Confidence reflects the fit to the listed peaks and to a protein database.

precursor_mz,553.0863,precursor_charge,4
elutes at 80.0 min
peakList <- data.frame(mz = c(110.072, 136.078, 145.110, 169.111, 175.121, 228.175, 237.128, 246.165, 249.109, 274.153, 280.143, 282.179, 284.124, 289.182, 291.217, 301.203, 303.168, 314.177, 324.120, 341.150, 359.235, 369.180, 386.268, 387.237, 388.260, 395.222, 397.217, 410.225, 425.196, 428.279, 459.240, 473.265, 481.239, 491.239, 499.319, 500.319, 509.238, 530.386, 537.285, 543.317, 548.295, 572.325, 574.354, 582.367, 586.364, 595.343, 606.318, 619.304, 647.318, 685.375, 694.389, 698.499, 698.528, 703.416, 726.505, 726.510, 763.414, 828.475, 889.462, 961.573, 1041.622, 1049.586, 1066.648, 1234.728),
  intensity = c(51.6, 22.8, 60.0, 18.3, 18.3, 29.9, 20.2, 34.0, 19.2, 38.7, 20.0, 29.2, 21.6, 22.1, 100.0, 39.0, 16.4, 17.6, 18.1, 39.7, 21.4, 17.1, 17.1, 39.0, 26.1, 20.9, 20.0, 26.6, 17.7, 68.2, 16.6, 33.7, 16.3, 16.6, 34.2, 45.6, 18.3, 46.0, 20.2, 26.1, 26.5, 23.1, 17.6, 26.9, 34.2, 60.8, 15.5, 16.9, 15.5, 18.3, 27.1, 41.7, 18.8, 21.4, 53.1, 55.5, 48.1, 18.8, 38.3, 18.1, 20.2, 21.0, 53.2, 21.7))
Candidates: {"[iTRAQ4plex]-LK[iTRAQ4plex]PVPQDPALVTYAHK[iTRAQ4plex]": "firm, 99%"}
Formula: C95[13C]9H169N24[15N]3O25
Calculated monoisotopic mass: 2208.2996 Da
Matched intensity: 35%
Species: Acidithiobacillus ferrooxidans
Precursor neutral mass: 2208.316 Da
Residues whose order the peaks leave open: L1-K2, P3-V4, P5-D7, P8-A9, L10-V11, T12-Y13
Assigned peaks: 110.072 is imm H | 136.078 is imm Y | 145.110 is tag ion | 282.179 is internal PAL | 284.124 is internal DPA | 291.217 is y1 | 428.279 is y2 | 499.319 is y3 | 509.238 is internal PQDPA | 530.386 is b2 | 572.325 is y9 2+ | 685.375 is y11-NH3 2+ | 726.510 is b4 | 763.414 is y5 | 1066.648 is b7 | 1234.728 is b9

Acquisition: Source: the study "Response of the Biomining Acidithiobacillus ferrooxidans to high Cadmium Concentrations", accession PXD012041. Source species: Acidithiobacillus ferrooxidans ATCC 53993. The sample: strain: ATCC 53993; material: cells; itraq mix: control (114), adapted to 100 mM CdSO4 (115), 60 min shock in 75 mM CdSO4 (116). The proteins underwent trypsin digestion. Acquired on TripleTOF 5600.